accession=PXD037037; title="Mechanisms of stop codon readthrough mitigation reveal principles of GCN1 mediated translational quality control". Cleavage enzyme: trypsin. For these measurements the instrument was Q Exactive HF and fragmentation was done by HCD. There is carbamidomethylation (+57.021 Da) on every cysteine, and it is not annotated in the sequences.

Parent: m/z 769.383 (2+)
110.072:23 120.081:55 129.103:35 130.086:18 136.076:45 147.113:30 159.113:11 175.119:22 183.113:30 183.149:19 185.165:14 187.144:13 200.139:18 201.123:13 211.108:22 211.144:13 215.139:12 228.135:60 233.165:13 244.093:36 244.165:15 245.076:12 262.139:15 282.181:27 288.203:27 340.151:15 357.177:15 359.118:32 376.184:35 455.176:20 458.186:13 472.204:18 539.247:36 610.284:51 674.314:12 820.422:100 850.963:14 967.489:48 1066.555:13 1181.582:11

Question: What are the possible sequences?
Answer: LNEDVFPIAYNDK
Estimated probability: 0.99

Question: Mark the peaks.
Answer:
120.081,F immonium
129.103,y(1)-H2O
130.086,y(1)-NH3
136.076,Y immonium
147.113,y(1)
183.149,int(PI-CO)
200.139,a(2)
211.108,b(2)-NH3
211.144,int(PI)
228.135,b(2)
244.093,int(NE)
245.076,int(ED)
262.139,y(2)
282.181,int(PIA)
340.151,b(3)-NH3
357.177,b(3)
359.118,int(NED)
376.184,y(3)
455.176,b(4)-NH3
458.186,int(NEDV)
472.204,b(4)
539.247,y(4)
610.284,y(5)
674.314,int(PIAYND)
820.422,y(7)
967.489,y(8)
1066.555,y(9)
1181.582,y(10)

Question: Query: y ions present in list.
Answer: y1, y2, y3, y4, y5, y7, y8, y9 and y10.

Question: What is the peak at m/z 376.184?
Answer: The ion y(3) accounts for m/z 376.184: the last 3 residues (NDK), charge 1+.

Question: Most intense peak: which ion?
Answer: mz=820.422; ion=y(7); description=the last 7 residues (PIAYNDK), charge 1+

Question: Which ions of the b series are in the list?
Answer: b2, b3 and b4.